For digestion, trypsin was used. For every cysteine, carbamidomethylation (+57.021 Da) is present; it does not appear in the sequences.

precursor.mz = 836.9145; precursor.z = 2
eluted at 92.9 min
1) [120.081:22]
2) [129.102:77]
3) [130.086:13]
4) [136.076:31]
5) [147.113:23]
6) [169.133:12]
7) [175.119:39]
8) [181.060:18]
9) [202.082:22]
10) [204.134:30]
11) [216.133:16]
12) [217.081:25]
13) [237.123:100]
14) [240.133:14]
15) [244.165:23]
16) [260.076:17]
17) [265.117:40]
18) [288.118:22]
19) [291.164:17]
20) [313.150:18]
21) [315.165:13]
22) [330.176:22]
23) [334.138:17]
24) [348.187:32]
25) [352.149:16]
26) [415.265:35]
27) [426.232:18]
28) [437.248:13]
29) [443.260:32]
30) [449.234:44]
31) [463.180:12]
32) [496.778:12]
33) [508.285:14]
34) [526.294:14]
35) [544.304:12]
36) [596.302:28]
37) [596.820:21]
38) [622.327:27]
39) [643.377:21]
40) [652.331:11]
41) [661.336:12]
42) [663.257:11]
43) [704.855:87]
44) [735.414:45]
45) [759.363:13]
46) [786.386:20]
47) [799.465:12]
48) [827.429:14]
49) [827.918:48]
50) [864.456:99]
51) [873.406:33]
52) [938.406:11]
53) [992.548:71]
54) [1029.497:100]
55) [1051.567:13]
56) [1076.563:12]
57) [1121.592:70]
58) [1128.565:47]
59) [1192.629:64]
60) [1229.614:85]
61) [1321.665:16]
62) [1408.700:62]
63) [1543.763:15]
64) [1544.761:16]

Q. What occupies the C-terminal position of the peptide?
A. Arginine (R).

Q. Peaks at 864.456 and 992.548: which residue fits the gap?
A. The gap is 128.092, which matches lysine (K), residue mass 128.095.

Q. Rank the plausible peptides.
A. TYSQ[+0.9840]AEKELNAYVR
Assignment confidence: 99%

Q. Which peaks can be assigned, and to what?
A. Y immonium (136.08) | y1 (175.12) | SQ[+0.9840] internal (217.08) | a2 (237.12) | b2 (265.12) | SQ[+0.9840]A internal (288.12) | b3-H2O (334.14) | b3 (352.15) | y3 (437.25) | b4-H2O (463.18) | y8(2+) (496.78) | y4 (508.29) | y10(2+) (596.82) | y5 (622.33) | y11-H2O(2+) (652.33) | y11(2+) (661.34) | b6-H2O (663.26) | y12(2+) (704.86) | y6 (735.41) | y13(2+) (786.39) | y7 (864.46) | b8 (938.41) | y8 (992.55) | y9 (1121.59) | y10 (1192.63) | y11 (1321.67) | y12 (1408.70)

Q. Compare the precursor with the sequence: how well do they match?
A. m/z calculated: 836.9125. Resulting error: +2.4 ppm.

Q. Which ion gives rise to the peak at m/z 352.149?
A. Assignment for m/z 352.149: b3, i.e. the first 3 residues (TYS), charge 1+.

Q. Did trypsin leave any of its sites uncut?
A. 1 (after K7).

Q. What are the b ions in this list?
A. b2, b3 and b8.